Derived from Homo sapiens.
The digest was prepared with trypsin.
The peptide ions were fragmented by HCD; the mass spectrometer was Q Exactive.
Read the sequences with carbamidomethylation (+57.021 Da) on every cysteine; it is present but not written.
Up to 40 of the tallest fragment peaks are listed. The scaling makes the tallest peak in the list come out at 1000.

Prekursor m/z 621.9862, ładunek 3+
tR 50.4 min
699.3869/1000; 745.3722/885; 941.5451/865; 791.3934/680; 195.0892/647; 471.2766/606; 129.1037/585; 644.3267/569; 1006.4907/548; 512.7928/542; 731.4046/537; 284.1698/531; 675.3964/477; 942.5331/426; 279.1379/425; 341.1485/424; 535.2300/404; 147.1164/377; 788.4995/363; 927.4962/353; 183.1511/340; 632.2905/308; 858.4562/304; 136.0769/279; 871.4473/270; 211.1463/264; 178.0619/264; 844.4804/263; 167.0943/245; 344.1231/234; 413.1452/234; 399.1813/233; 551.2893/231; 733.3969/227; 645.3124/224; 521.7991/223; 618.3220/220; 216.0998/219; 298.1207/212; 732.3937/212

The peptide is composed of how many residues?
Length: 17 residues.

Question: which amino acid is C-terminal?
Residue: lysine (K).

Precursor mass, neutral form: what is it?
The value is 1862.937 Da, the product of (m/z − 1.00728) and 3.

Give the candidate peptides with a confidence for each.
GHPQDPLLSQFSAMAHK (near certain)

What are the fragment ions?
y1-H2O (129.10), y1 (147.12), a2 (167.09), b2 (195.09), y2 (284.17), PQD internal (341.15), b5 (535.23), y10-H2O++ (551.29), b6 (632.29), y6 (644.33), b7 (745.37), y7 (791.39), b8 (858.46), y9 (1006.49)

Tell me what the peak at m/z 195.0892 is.
The identity of the m/z 195.0892 peak is b2: the first 2 residues (GH), charge 1+.

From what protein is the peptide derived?
Gem-associated protein 4 (GEMIN4, P57678), residues 172 to 188.